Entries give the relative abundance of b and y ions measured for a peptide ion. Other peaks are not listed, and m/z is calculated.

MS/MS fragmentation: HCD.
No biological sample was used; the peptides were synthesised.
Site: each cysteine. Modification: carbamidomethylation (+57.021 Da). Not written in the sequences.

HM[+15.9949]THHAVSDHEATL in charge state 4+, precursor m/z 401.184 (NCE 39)
132.10 53 = y1+
233.15 4 = y2+
285.10 27 = b2+
330.64 59 = b5++
360.51 4 = y10+++
366.16 55 = b6++
386.15 12 = b3+
390.50 17 = b10+++
415.69 21 = b7++
459.21 29 = b8++
516.72 100 = b9++
523.21 50 = b4+
585.25 6 = b10++
660.27 8 = b5+
731.30 7 = b6+
1032.43 14 = b9+

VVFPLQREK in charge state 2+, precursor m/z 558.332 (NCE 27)
147.11 3 = y1+
199.14 39 = b2+
276.16 1 = y2+
337.20 1 = y5++
346.21 9 = b3+
385.73 33 = y6++
432.26 2 = y3+
443.27 1 = b4+
459.26 100 = y7++
508.80 9 = y8++
560.32 4 = y4+
673.40 5 = y5+
770.45 78 = y6+
917.52 39 = y7+
969.55 1 = b8+
1016.59 2 = y8+

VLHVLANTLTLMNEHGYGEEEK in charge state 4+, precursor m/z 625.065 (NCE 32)
147.11 12 = y1+
213.16 5 = b2+
276.16 14 = y2+
281.69 1 = b5++
317.21 1 = b6++
350.22 26 = b3+
374.23 3 = b7++
405.20 5 = y3+
424.75 9 = b8++
449.29 18 = b4+
474.71 7 = y8++
479.21 1 = y12+++
531.82 2 = b10++
534.24 1 = y4+
539.23 2 = y9++
562.37 16 = b5+
591.26 9 = y5+
596.25 16 = y10++
633.41 22 = b6+
661.77 56 = y11++
718.31 35 = y12++
747.45 19 = b7+
754.33 6 = y6+
768.84 100 = y13++
784.38 1 = b21+++
811.35 25 = y7+
825.38 10 = y14++
848.50 31 = b8+
875.90 2 = y15++
932.92 1 = y16++
948.41 17 = y8+
961.58 1 = b9+
1077.45 5 = y9+
1191.49 10 = y10+
1322.53 7 = y11+
1435.62 1 = y12+

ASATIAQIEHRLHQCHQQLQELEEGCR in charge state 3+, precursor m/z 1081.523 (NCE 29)
175.12 33 = y1+
331.16 57 = b4+
392.17 58 = y3+
444.25 16 = b5+
515.28 19 = b6+
521.21 39 = y4+
650.26 13 = y5+
714.89 16 = b13++
763.34 36 = y6+
763.85 24 = y12++
778.92 38 = b14++
843.87 13 = y13++
858.93 16 = b15++
892.38 18 = y7+
927.46 46 = b16++
976.43 35 = y15++
991.49 69 = b17++
1020.44 51 = y8+
1032.97 20 = y16++
1055.52 66 = b18++
1111.02 69 = y17++
1112.06 61 = b19++
1133.53 28 = y9+
1176.09 22 = b20++
1178.63 21 = b11+
1179.55 99 = y18++
1240.61 16 = b21++
1244.07 53 = y19++
1261.58 46 = y10+
1291.71 15 = b12+
1300.61 58 = y20++
1361.68 38 = b23++
1364.64 53 = y21++
1389.64 46 = y11+
1400.16 100 = y22++
1426.20 28 = b24++
1428.77 28 = b13+
1556.83 15 = b14+
1686.73 17 = y13+

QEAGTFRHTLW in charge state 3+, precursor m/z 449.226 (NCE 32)
205.10 100 = y1+
258.11 10 = b2+
318.18 23 = y2+
395.70 4 = b7++
430.23 3 = y6++
464.23 7 = b8++
480.76 3 = y7++
509.27 20 = y8++
514.75 5 = b9++
544.79 20 = y9++
556.29 3 = y4+
571.29 7 = b10++
609.31 3 = y10++
712.39 9 = y5+
790.38 3 = b7+
859.46 9 = y6+
927.44 3 = b8+
960.51 3 = y7+
1017.53 5 = y8+

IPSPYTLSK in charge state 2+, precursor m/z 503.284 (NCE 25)
147.11 1 = y1+
211.14 8 = b2+
234.14 1 = y2+
298.18 4 = b3+
347.23 1 = y3+
354.70 4 = y6++
398.22 6 = y7++
446.74 100 = y8++
448.28 1 = y4+
558.29 1 = b5+
611.34 1 = y5+
659.34 1 = b6+
708.39 19 = y6+
772.42 1 = b7+
795.42 20 = y7+
859.46 1 = b8+
892.48 20 = y8+

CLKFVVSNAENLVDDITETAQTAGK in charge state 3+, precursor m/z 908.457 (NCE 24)
204.13 9 = y2+
275.17 8 = y3+
376.22 9 = y4+
504.28 9 = y5+
574.79 10 = b10++
575.31 15 = y6+
631.81 20 = b11++
648.35 11 = b5+
676.36 10 = y7+
688.36 32 = b12++
747.42 17 = b6+
795.40 5 = b14++
805.41 15 = y8+
852.92 7 = b15++
852.92 7 = y16++
888.44 6 = y17++
906.45 40 = y9+
909.46 100 = b16++
959.98 5 = b17++
1019.53 12 = b9+
1019.54 12 = y10+
1134.56 13 = y11+
1148.58 7 = b10+
1249.59 38 = y12+
1262.62 7 = b11+
1348.66 20 = y13+

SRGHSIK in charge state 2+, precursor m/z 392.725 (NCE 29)
147.11 100 = y1+
260.20 36 = y2+
263.13 32 = b5++
438.22 41 = b4+
525.25 58 = b5+
638.34 46 = b6+

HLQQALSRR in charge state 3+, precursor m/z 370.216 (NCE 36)
175.12 100 = y1+
251.15 34 = b2+
301.69 3 = y5++
365.72 10 = y6++
379.21 8 = b3+
418.25 15 = y3+
429.75 23 = y7++
486.29 37 = y8++
507.27 8 = b4+
531.34 6 = y4+
578.30 3 = b5+
602.37 6 = y5+
730.43 7 = y6+

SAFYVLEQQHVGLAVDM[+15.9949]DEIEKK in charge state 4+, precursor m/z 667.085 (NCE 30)
147.11 36 = y1+
159.08 62 = b2+
275.21 29 = y2+
306.14 97 = b3+
404.25 12 = y3+
454.72 23 = y7++
469.21 25 = b4+
512.24 27 = y8++
517.33 11 = y4+
561.77 30 = y9++
568.28 10 = b5+
597.29 20 = y10++
619.31 11 = y16+++
662.33 39 = y17+++
682.34 28 = y12++
700.02 100 = y18+++
733.04 94 = y19+++
761.40 19 = y6+
787.40 42 = y20+++
800.41 28 = y14++
836.42 22 = y21+++
864.44 30 = y15++
908.44 28 = y7+
928.46 18 = y16++
992.99 54 = y17++
1023.47 35 = y8+
1049.53 88 = y18++
1099.06 20 = y19++
1122.53 19 = y9+
1193.57 13 = y10+

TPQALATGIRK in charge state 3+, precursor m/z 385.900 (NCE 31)
147.11 11 = y1+
199.11 15 = b2+
208.65 3 = y3++
237.16 17 = y4++
287.69 32 = y5++
303.21 11 = y2+
323.21 14 = y6++
327.17 8 = b3+
379.75 11 = y7++
398.20 42 = b4+
415.27 24 = y8++
416.30 14 = y3+
473.32 100 = y4+
479.30 14 = y9++
511.29 18 = b5+
527.82 30 = y10++
574.37 75 = y5+
582.32 7 = b6+
645.40 50 = y6+
758.49 22 = y7+
829.53 27 = y8+
957.58 5 = y9+

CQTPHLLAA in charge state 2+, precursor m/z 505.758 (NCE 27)
161.09 36 = y2+
274.18 9 = y3+
289.10 35 = b2+
312.63 38 = b5++
369.17 100 = b6++
387.26 3 = y4+
390.14 14 = b3+
425.72 60 = b7++
461.23 37 = b8++
524.32 14 = y5+
621.37 20 = y6+
624.26 35 = b5+
722.42 29 = y7+
737.34 30 = b6+
850.42 22 = b7+
921.46 4 = b8+

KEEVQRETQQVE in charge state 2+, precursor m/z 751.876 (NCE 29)
148.06 7 = y1+
247.13 9 = y2+
258.14 4 = b2+
375.19 7 = y3+
387.19 5 = b3+
486.26 4 = b4+
500.76 2 = b8++
503.25 2 = y4+
564.79 14 = b9++
604.29 1 = y5+
614.31 5 = b5+
628.82 100 = b10++
678.35 94 = b11++
770.42 4 = b6+
889.44 5 = y7+
899.46 5 = b7+
1000.51 8 = b8+
1017.50 7 = y8+
1116.56 6 = y9+
1128.56 13 = b9+
1245.61 9 = y10+
1256.62 4 = b10+
1374.65 7 = y11+

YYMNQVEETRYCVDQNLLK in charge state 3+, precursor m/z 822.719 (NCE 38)
147.11 70 = y1+
260.20 68 = y2+
327.13 100 = b2+
373.28 23 = y3+
458.17 6 = b3+
487.32 14 = y4+
572.22 4 = b4+
615.38 28 = y5+
705.36 18 = y11++
730.41 16 = y6+
769.89 14 = y12++
819.34 5 = b12++
834.41 32 = y13++
883.94 26 = y14++
947.97 6 = y15++
989.51 6 = y8+
1004.99 17 = y16++
1070.51 19 = y17++